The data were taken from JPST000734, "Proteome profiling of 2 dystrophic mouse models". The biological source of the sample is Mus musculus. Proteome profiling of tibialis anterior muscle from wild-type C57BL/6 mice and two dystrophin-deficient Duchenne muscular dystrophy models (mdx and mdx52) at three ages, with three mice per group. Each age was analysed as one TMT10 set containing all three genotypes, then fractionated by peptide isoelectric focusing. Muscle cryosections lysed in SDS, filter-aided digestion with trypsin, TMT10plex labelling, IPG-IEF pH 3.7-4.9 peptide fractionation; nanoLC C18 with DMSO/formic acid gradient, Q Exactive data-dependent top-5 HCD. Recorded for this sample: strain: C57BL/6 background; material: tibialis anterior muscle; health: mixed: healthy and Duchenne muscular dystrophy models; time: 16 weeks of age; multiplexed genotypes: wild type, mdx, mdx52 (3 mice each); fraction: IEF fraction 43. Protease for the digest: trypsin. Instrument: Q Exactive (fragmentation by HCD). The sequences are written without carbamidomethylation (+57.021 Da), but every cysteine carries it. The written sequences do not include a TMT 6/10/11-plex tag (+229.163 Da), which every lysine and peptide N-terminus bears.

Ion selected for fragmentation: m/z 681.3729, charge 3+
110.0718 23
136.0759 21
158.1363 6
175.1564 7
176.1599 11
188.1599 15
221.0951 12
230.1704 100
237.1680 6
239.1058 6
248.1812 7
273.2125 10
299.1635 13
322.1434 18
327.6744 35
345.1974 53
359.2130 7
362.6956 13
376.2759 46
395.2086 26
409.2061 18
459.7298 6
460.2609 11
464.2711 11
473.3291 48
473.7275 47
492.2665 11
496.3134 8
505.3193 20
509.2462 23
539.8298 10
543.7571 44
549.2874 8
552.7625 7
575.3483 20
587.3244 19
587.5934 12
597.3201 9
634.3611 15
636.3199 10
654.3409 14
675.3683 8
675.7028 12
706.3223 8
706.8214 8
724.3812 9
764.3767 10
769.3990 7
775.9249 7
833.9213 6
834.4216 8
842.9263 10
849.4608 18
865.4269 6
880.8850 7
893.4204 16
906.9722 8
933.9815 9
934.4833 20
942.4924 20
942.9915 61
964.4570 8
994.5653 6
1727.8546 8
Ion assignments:
230.1704	tag ion
345.1974	b1
376.2759	y1
464.2711	a2
492.2665	b2
496.3134	y4 2+
505.3193	y2
539.8298	y5 2+
549.2874	b3
575.3483	y6 2+
634.3611	y3
636.3199	b4
675.3683	parent-H2O 3+
675.7028	parent-NH3 3+
764.3767	b5
769.3990	b10 2+
775.9249	y10 2+
833.9213	b11 2+
834.4216	b11 2+ iso1
849.4608	y11 2+
865.4269	a6
893.4204	b6
964.4570	b7
Call: DFGSQEASKEEK, probability 0.99
PTMs: only the fixed ones; Molecular formula: C80[13C]12H147N18[15N]3O30; Calculated monoisotopic mass: 2041.0936 Da; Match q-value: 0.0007; From protein: von Willebrand factor A domain-containing protein 5A (Vwa5a, Q99KC8); Protein positions: 558-569; Stretches of unproven order: none